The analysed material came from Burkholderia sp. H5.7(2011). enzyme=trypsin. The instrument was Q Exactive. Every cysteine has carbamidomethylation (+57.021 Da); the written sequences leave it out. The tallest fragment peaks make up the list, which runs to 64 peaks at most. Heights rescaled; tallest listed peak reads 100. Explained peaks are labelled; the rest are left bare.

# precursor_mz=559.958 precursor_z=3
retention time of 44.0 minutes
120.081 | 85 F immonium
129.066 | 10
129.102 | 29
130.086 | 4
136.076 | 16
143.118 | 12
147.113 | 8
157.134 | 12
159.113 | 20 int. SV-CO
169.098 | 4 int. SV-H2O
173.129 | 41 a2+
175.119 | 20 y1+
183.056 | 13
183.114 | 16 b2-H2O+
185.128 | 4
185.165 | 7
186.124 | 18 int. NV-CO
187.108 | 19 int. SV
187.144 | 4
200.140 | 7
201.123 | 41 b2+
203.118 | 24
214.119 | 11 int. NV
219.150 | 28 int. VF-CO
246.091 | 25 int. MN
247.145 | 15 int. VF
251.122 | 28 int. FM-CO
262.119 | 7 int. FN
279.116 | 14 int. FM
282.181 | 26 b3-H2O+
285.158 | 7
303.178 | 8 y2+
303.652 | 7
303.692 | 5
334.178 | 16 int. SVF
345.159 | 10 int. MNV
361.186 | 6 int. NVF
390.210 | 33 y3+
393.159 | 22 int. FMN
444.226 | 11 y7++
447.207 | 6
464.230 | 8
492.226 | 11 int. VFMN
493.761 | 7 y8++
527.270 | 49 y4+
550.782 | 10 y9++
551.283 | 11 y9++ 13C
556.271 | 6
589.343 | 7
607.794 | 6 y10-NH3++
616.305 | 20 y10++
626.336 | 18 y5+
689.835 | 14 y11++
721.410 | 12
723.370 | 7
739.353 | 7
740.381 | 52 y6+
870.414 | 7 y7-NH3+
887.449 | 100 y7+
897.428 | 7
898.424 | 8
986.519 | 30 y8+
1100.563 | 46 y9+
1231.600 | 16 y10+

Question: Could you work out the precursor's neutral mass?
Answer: 1676.852 Da, i.e. (m/z − 1.00728) × 3.

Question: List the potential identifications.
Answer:
  ISVFMNVFNVHSQR (near certain, 99%)

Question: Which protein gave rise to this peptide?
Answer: Phosphatidylserine decarboxylase proenzyme (psd, A0AAU8UEC8, Burkholderia ubonensis), residues 89 to 102; it is shared, with other genes numbering 1.

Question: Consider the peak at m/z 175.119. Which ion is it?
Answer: The ion observed at m/z 175.119 is y1+. It represents the last residue (R), charge 1+.

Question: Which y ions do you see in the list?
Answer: y1, y2, y3, y4, y5, y6, y7, y8, y9, y10 and y11.